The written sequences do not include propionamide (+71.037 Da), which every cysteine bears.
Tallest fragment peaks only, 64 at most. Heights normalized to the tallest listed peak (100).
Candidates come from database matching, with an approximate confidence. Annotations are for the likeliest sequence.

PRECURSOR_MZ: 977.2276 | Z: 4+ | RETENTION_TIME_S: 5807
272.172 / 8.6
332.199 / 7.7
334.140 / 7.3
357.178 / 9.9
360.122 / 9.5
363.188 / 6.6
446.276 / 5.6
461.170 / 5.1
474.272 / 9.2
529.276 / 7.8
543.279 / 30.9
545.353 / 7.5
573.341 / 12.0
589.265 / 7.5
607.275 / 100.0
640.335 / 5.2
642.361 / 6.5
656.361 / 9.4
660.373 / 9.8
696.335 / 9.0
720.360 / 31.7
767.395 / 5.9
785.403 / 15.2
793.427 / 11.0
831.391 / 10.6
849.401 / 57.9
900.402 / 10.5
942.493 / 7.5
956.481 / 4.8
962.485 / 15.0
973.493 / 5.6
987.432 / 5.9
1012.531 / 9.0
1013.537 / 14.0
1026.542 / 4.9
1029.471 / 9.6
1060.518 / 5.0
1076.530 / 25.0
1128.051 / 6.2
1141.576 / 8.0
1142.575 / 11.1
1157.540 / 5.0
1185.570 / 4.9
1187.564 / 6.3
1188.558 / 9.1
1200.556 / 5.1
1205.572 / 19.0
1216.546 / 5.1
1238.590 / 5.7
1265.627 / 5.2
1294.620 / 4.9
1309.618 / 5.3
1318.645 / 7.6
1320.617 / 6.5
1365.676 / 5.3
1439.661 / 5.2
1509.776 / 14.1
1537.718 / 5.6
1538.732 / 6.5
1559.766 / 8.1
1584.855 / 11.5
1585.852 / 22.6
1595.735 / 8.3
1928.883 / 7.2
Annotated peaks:
363.188	y3 +DTK
607.275	y5 +PM[+15.9949]
720.360	y6 +L
849.401	y7 +E
962.485	y8 +I
1076.530	y9 +N
1205.572	y10 +E
1318.645	y11 +I
1187.564	y32^3+
573.341	b6
660.373	b7 +S
973.493	b10 +PDT
1060.518	b11 +S
1559.766	b15
1128.051	b21^2+
1294.620	b24^2+ +FGE
543.279	y5-CH4SO
589.265	y5-H2O
656.361	y6-CH4SO
785.403	y7-CH4SO
831.391	y7-H2O
1012.531	y9-CH4SO
1141.576	y10-CH4SO
1188.558	y10-NH3
642.361	b7-H2O
334.140	int(FGE)
357.178	int(IEN)
360.122	int(PM[+15.9949]D)
461.170	int(PM[+15.9949]DT)
1142.575	y10-CH4SO isotope
Proposed peptide: VFVGGLSPDTSEEQIKEYFGAFGEIENIELPM[+15.9949]DTK (0.90)
Molecular formula: C175H265N39O60S; Error: +5.3 ppm; Backbone bonds with an ion: 15 of 34; Source protein: Heterogeneous nuclear ribonucleoprotein D-like (HNRNPDL, O14979); Protein's organism: Homo sapiens; Stretches of unproven order: V1-V3, G4-L6, P8-T10, E12-I15, K16-A21, F22-E24, P31-M32, D33-K35

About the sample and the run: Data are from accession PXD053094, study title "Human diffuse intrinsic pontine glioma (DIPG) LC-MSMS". Source organism: Homo sapiens. Conditions of this sample: material: anti-Flag immunoprecipitate from whole-cell lysate; extract: Flag affinity pull-down, SDS-PAGE gel bands. The protease used was trypsin. The measurements used Q Exactive HF as the mass spectrometer and HCD for fragmentation.